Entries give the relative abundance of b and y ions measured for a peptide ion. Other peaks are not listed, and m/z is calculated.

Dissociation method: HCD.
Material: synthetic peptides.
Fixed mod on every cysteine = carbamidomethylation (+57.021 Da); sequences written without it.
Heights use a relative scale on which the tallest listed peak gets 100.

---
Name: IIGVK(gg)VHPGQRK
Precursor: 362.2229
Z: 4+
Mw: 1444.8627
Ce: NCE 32
productMz: [147.113, 227.175, 293.177, 361.706, 388.232, 411.241, 431.272, 488.294, 532.310, 581.844, 585.347, 610.355, 722.406, 821.474]
intensity: [3, 5, 38, 14, 5, 10, 3, 21, 21, 14, 100, 16, 29, 14]
assignment: ["y1", "b2", "y5++", "y6++", "y9+++", "y7++", "y3", "y4", "y8++", "y9++", "y5", "y10++", "y6", "y7"]

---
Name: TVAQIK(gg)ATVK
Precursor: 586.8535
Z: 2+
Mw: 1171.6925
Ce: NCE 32
productMz: [147.113, 201.123, 246.181, 272.160, 347.229, 387.248, 400.219, 418.266, 451.277, 486.795, 513.303, 536.330, 660.404, 755.441, 773.488, 826.478, 901.547, 972.584, 1071.652]
intensity: [12, 55, 4, 11, 7, 3, 9, 20, 3, 16, 2, 2, 47, 4, 55, 8, 28, 100, 2]
assignment: ["y1", "b2", "y2", "b3", "y3", "y6++", "b4", "y4", "y7++", "y8++", "b5", "y9++", "y5", "b6", "y6", "b7", "y7", "y8", "y9"]

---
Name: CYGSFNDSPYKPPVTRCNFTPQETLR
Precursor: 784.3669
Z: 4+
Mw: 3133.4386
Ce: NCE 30
productMz: [175.119, 324.101, 372.206, 381.123, 468.155, 605.977, 735.381, 743.405, 761.875, 764.392, 802.734, 840.748, 859.936, 889.771, 908.462, 918.782, 937.789, 972.510, 992.143, 1054.041, 1102.568, 1146.084, 1203.597, 1260.619]
intensity: [3, 13, 2, 10, 3, 11, 6, 7, 2, 10, 2, 9, 14, 12, 100, 10, 75, 7, 9, 4, 18, 6, 2, 2]
assignment: ["y1", "b2", "y6++", "b3", "b4", "y15+++", "y18+++", "y6", "y12++", "y19+++", "y20+++", "y21+++", "y14++", "y22+++", "y15++", "y23+++", "y24+++", "y16++", "y25+++", "y17++", "y18++", "y19++", "y20++", "y21++"]

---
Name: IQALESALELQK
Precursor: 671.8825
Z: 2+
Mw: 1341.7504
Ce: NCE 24
productMz: [147.113, 242.150, 275.171, 313.187, 388.255, 426.271, 517.298, 551.311, 555.314, 615.340, 630.382, 642.346, 701.419, 713.383, 788.451, 826.467, 917.494, 955.509, 1030.578, 1068.594, 1101.615, 1196.652, 1229.674]
intensity: [6, 90, 5, 54, 9, 12, 11, 1, 8, 16, 10, 2, 10, 3, 31, 2, 39, 4, 29, 2, 100, 1, 2]
assignment: ["y1", "b2", "y2", "b3", "y3", "b4", "y4", "y10++", "b5", "y11++", "y5", "b6", "y6", "b7", "y7", "b8", "y8", "b9", "y9", "b10", "y10", "b11", "y11"]

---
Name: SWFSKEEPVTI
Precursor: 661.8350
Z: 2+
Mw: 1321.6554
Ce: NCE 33
productMz: [132.102, 233.150, 274.119, 421.187, 429.271, 496.230, 508.219, 765.357, 894.399, 902.483, 991.452, 1049.551, 1090.520]
intensity: [27, 100, 83, 12, 18, 10, 7, 8, 42, 13, 6, 23, 24]
assignment: ["y1", "y2", "b2", "b3", "y4", "b8++", "b4", "b6", "b7", "y8", "b8", "y9", "b9"]